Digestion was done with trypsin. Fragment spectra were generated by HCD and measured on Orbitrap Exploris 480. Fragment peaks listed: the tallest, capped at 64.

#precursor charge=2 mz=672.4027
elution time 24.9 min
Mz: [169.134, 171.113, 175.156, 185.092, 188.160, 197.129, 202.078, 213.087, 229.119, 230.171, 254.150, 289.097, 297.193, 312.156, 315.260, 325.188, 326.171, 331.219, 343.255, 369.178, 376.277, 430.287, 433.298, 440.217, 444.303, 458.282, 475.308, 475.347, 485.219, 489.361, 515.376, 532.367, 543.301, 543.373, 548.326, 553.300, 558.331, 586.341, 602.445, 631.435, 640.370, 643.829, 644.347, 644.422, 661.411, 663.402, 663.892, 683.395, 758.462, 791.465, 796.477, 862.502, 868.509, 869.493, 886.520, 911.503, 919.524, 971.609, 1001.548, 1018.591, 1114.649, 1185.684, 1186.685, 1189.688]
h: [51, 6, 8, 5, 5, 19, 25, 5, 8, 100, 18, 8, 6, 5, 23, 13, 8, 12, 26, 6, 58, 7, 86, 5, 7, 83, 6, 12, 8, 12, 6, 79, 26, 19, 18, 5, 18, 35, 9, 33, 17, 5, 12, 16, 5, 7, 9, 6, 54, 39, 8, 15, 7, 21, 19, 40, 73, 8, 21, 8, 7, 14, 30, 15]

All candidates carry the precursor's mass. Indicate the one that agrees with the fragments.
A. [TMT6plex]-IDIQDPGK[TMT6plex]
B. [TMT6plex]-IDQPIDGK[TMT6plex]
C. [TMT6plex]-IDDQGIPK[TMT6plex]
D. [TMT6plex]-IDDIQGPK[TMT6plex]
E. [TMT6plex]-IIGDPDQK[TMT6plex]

Option B: [TMT6plex]-IDQPIDGK[TMT6plex]. b and y ions matched: 7 for A, 13 for B, 5 for C, 5 for D and 3 for E.

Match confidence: confident, 99%
Identified fragments: 230.171 (whole tag), 433.298 (y2), 458.282 (b2), 376.277 (y1), 758.462 (y5), 911.503 (b6), 586.341 (b3), 343.255 (b1), 315.260 (a1), 869.493 (y6-NH3), 1001.548 (y7), 886.520 (y6), 548.326 (y3), 663.892 (precursor-NH3++), 796.477 (b5), 326.171 (int. PID), 868.509 (y6-H2O), 663.402 (precursor-H2O++), 430.287 (a2), 683.395 (b4), 661.411 (y4)